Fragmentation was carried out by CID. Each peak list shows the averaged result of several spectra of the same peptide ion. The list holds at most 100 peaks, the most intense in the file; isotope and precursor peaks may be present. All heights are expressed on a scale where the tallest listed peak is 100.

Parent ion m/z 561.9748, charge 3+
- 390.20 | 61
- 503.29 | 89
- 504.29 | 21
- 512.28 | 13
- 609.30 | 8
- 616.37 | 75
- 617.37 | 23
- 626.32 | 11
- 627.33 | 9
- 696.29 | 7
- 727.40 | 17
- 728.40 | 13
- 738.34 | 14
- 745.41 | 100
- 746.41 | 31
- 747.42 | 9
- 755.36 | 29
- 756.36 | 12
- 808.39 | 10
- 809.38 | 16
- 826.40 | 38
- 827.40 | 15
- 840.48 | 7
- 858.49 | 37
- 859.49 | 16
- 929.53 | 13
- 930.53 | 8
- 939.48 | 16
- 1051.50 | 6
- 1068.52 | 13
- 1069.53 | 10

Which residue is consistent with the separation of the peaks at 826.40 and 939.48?
The spacing of 113.08 matches leucine or isoleucine (L/I), whose residue mass is 113.08.

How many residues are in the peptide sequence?
15 residues.

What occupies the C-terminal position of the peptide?
That is arginine (R).

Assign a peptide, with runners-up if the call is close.
#1 GPIMLNEALELLSQR [99%]

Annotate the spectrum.
390.20 -> y3, 503.29 -> y4, 616.37 -> y5, 745.41 -> y6, 858.49 -> y7, 929.53 -> y8, 512.28 -> b5, 626.32 -> b6, 755.36 -> b7, 826.40 -> b8, 939.48 -> b9, 1068.52 -> b10, 727.40 -> y6-H2O, 840.48 -> y7-H2O, 609.30 -> b6-NH3, 738.34 -> b7-NH3, 808.39 -> b8-H2O, 809.38 -> b8-NH3, 1051.50 -> b10-NH3, 504.29 -> y4 M+1, 617.37 -> y5 M+1, 627.33 -> b6 M+1, 728.40 -> y6-H2O M+1, 746.41 -> y6 M+1, 747.42 -> y6 M+2, 756.36 -> b7 M+1, 827.40 -> b8 M+1, 859.49 -> y7 M+1, 930.53 -> y8 M+1, 1069.53 -> b10 M+1

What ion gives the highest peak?
The annotation at m/z 745.41 is y6, which stands for the last 6 residues (ELLSQR), charge 1+.

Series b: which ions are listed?
b5, b6, b7, b8, b9 and b10.

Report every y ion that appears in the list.
y3, y4, y5, y6, y7 and y8.